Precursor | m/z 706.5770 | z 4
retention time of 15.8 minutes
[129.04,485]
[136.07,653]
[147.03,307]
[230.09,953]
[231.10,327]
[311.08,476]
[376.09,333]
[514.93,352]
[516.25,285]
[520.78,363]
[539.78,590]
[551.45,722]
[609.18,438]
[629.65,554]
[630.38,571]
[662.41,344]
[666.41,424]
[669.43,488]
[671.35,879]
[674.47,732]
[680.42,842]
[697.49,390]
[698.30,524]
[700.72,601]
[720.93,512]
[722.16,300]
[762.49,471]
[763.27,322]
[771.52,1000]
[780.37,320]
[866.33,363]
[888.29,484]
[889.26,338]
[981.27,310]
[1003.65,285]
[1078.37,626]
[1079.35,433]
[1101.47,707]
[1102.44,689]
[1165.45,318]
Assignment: NNHHGHNGYLNTVTVSPDGSLC[Carbamidomethyl]TSGGK
Chance of being right: 90%
Modifications: carbamidomethylation on C22 | Calculated mass: 2822.2791 Da | Precursor mass error: -0.1 ppm | Backbone bonds with an ion: 10 of 26 | Organism: Drosophila melanogaster
Peak labels:
y1-H2O	129.04
imm. Y	136.07
y1	147.03
b9++	516.25
b14+++	520.78
y11++	539.78
y6	609.18
b11++	629.65
b12++	680.42
b14++	780.37
y9	866.33
y10	981.27
y11	1078.37
y11 iso1	1079.35
y12	1165.45

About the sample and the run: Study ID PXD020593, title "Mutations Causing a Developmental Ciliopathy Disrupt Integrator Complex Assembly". The study's record names Drosophila melanogaster and Homo sapiens. Sample details: strain: S2. Digestion protease: trypsin. Measurements were performed with Orbitrap Fusion as the instrument. Fragments were measured at unit resolution, so match them within 0.5 m/z.